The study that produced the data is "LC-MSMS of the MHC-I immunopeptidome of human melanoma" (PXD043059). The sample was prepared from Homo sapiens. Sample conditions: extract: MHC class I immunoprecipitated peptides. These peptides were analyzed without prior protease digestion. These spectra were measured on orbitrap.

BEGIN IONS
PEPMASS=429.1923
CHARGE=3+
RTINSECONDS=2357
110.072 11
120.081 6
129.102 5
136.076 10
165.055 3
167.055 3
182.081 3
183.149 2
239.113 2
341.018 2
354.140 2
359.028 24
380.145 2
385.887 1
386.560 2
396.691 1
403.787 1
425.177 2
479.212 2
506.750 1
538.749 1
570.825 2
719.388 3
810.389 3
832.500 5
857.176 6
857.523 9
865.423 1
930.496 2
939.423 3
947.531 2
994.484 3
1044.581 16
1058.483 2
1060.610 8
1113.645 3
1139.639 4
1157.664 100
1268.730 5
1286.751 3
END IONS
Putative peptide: HTDATQRM(ox)FY
Estimated probability: 99%
Alternatives: none close
Modified residues: oxidation on M8
Calculated mass: 1284.5557 Da
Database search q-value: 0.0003
Taxon: Homo sapiens
Precursor neutral mass: 1284.555 Da
Residues the ladder does not order: H1-T2, T5-R7
Marked peaks: 182.081 y1+ | 239.113 b2+ | 354.140 b3+ | 425.177 b4+ | 810.389 b7+ | 479.212 b8++ | 396.691 b7-H2O++ | 110.072 Imm-H | 120.081 Imm-F | 136.076 Imm-Y